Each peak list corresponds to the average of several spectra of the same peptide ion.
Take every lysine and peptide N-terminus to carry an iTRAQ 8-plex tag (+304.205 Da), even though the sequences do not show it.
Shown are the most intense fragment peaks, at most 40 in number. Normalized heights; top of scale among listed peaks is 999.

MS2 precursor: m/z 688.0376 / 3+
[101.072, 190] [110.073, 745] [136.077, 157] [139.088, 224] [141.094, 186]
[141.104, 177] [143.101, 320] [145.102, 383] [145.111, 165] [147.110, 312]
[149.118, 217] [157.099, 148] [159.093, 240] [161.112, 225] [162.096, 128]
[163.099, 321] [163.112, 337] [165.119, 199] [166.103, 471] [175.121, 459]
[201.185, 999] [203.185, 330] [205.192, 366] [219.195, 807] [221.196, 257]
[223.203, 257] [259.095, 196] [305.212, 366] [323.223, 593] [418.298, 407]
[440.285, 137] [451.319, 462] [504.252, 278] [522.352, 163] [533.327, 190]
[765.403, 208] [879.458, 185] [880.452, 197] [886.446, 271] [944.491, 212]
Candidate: LDSITWRPVADNNTR
Conf.: 0.90
Modified residues: only the fixed ones | Share of listed intensity explained: 21% | Source protein: Glutathione-binding protein GsiB (gsiB, P75797) | Organism: Escherichia coli
Peak annotations: [(159.093, "imm(W)"), (175.121, "y1"), (305.212, "cleaved tag"), (418.298, "b1"), (504.252, "y4"), (533.327, "b2"), (765.403, "y13²⁺"), (886.446, "y8"), (944.491, "b14²⁺")]

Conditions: The sample material stems from Escherichia coli. Note that fragmentation was by HCD.